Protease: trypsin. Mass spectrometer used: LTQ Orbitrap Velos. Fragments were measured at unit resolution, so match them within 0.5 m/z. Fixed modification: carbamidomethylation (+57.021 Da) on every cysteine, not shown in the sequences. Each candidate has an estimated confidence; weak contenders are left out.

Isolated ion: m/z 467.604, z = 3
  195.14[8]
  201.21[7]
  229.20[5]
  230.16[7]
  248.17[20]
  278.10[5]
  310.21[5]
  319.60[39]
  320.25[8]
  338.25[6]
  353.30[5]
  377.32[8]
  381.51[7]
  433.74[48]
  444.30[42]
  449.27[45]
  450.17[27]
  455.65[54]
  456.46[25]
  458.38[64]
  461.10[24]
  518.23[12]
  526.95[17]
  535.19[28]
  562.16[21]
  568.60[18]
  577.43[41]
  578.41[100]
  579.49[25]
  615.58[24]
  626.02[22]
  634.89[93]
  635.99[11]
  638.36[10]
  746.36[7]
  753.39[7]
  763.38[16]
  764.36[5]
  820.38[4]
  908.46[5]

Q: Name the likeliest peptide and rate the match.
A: K[Label:2H(4)]ISSDLDGHPVPK[Label:2H(4)], 0.99

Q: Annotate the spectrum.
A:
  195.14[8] unknown
  201.21[7] unknown
  229.20[5] b2-NH3
  230.16[7] y2-H2O
  248.17[20] y2
  278.10[5] unknown
  310.21[5] unknown
  319.60[39] y6++
  320.25[8] unknown
  338.25[6] unknown
  353.30[5] unknown
  377.32[8] y7++
  381.51[7] unknown
  433.74[48] y8++
  444.30[42] y4
  449.27[45] unknown
  450.17[27] unknown
  455.65[54] unknown
  456.46[25] unknown
  458.38[64] unknown
  461.10[24] unknown
  518.23[12] b5-NH3
  526.95[17] unknown
  535.19[28] b5
  562.16[21] unknown
  568.60[18] unknown
  577.43[41] b11++
  578.41[100] y11++
  579.49[25] unknown
  615.58[24] unknown
  626.02[22] b12++ or y12-H2O++
  634.89[93] y12++
  635.99[11] unknown
  638.36[10] y6
  746.36[7] b7-NH3
  753.39[7] y7
  763.38[16] b7
  764.36[5] b7 M+1
  820.38[4] b8
  908.46[5] unknown

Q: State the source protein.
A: Transketolase (TKT, P29401), residues 102 to 114.

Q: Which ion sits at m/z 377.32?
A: Peak at m/z 377.32, assigned y7++: the last 7 residues (DGHPVPK), charge 2+.

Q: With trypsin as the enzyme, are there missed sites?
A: None present.

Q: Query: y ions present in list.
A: y2, y4, y6, y7, y8, y11 and y12.